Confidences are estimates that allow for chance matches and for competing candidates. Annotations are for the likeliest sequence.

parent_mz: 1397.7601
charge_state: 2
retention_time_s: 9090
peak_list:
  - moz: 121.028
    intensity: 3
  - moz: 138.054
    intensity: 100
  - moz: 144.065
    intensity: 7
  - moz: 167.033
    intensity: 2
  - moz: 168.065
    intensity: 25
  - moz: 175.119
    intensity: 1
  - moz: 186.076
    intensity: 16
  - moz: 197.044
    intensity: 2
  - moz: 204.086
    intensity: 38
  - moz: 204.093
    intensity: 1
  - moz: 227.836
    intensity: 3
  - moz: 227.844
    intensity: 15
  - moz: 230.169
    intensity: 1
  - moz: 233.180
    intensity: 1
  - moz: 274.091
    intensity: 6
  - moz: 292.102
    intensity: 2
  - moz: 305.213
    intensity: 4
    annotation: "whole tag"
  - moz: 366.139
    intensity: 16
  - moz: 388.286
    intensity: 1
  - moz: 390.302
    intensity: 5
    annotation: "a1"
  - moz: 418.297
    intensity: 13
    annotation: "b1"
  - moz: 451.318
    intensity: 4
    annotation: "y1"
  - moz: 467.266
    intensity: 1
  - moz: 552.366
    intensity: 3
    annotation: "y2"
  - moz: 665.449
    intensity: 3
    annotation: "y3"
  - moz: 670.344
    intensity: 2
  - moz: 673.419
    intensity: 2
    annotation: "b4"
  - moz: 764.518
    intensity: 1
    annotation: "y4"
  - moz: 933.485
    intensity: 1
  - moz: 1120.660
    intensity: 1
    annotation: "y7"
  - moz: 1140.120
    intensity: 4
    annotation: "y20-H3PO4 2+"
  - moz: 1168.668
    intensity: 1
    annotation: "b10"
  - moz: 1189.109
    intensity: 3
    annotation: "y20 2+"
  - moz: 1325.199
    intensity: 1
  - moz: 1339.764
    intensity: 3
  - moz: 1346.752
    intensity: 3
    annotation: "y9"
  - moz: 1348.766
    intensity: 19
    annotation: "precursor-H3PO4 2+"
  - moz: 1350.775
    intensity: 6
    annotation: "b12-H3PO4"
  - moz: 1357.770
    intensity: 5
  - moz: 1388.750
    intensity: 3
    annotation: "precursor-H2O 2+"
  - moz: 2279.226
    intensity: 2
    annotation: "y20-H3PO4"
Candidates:
1. [+304.2071]-IPGTPGAGGRLS[+79.9663]PENNQVLTK[+304.2071], 90%
Error: +0.8 ppm; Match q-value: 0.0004; Species: Homo sapiens

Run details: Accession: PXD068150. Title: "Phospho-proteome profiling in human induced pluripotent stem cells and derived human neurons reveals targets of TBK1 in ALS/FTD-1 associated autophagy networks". The sample was prepared from Homo sapiens. Experimental condition: method: TMTpro 18-plex, Orbitrap HCD MS2. The proteins were cleaved with trypsin. Precursors were fragmented using HCD.